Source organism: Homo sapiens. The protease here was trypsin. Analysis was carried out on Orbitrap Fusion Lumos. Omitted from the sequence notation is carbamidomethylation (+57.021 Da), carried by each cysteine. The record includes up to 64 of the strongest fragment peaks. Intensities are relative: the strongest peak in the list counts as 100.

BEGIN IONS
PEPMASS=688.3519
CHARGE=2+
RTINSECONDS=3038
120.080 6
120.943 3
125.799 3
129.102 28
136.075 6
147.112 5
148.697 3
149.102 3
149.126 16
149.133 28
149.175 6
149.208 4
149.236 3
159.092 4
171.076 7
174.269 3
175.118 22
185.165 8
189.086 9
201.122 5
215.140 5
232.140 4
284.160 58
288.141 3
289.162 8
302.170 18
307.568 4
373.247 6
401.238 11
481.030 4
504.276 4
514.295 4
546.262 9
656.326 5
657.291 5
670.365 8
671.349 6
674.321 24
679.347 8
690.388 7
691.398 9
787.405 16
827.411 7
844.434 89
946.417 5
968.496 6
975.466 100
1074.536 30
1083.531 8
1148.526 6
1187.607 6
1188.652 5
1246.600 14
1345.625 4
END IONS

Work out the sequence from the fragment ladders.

The precursor appears at m/z 688.3519 with charge 2+; its neutral mass is 1374.689 Da.

y ions read from the C-terminal end; the starting point is water plus a proton (19.018):
y1 175.118: +156.100 = R
y2 289.162: +114.044 = N
y4 546.262: +257.100 = tentatively A + W, or C(+57.02) + P, or E + Q, order unknown
y5 674.321: +128.059 = Q
y6 787.405: +113.084 = L/I
y7 844.434: +57.029 = G
y8 975.466: +131.032 = M
y9 1074.536: +99.070 = V
y10 1187.607: +113.071 = L/I
Subtract the last y ion from the whole peptide (MH+): 188.09 = tentatively S + T, order unknown

For the b series, read from the N-terminus and start from a proton (1.007):
b2 189.086: +188.079 = tentatively G + M, or S + T, order unknown
b3 302.170: +113.084 = L/I
b4 401.238: +99.068 = V

These steps get as far as (188.079 Da)LVMGLQ(257.100 Da)NR, leaving the gaps open. L stands for leucine or isoleucine, which have the same mass.

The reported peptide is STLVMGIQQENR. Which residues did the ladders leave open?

188.079 Da is ST, whose residues add up to 188.080.
257.100 Da is QE, whose residues add up to 257.101.
The peptide's calculated mass is 1374.693 Da.

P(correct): 99%
Matched peaks:
171.076: b(2)-H2O
175.118: y(1)
189.086: b(2)
215.140: int. TL
284.160: b(3)-H2O
289.162: y(2)
302.170: b(3)
373.247: a(4)
401.238: b(4)
546.262: y(4)
657.291: y(5)-NH3
674.321: y(5)
679.347: p-H2O++
787.405: y(6)
844.434: y(7)
975.466: y(8)
1074.536: y(9)
1187.607: y(10)